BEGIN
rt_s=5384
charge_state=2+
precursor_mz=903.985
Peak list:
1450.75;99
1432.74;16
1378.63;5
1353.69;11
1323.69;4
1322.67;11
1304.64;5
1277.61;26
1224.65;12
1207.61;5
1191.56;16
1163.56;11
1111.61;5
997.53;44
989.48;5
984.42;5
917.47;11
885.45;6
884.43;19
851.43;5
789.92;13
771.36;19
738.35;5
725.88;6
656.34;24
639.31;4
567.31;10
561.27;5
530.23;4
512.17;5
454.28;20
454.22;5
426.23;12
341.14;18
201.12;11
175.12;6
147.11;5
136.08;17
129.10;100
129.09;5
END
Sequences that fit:
#1 DLKPENILLDSDGHIK	99%
Modified residues: none | Formula: C79H131N21O27 | Share of listed intensity explained: 67% | Backbone bonds with an ion: 8 of 15 | Precursor neutral mass: 1805.955 Da | Order taken from the database: D1-L2, P4-E5, N6-I7, S11-D12, G13-I15
Peaks accounted for:
* 147.11 = y(1)
* 454.28 = y(4)
* 656.34 = y(6)
* 771.36 = y(7)
* 997.53 = y(9)
* 1224.65 = y(11)
* 1450.75 = y(13)
* 725.88 = y(13)^2
* 789.92 = y(14)^2
* 1353.69 = b(12)
* 129.10 = y(1)-H2O
* 639.31 = y(6)-NH3
* 1432.74 = y(13)-H2O
* 567.31 = b(10)-H2O^2
* 201.12 = a(2)
* 341.14 = int PEN

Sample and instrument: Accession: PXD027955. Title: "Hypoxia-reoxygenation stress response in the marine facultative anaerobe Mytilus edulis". Source organism: Mytilus edulis. Recorded for this sample: material: digestive gland mitochondria; extract: phosphoprotein enrichment; treatment: hypoxia-reoxygenation (10 min anoxia, 15 min reoxygenation). The enzyme used for digestion was trypsin. Acquisition was done on Q Exactive.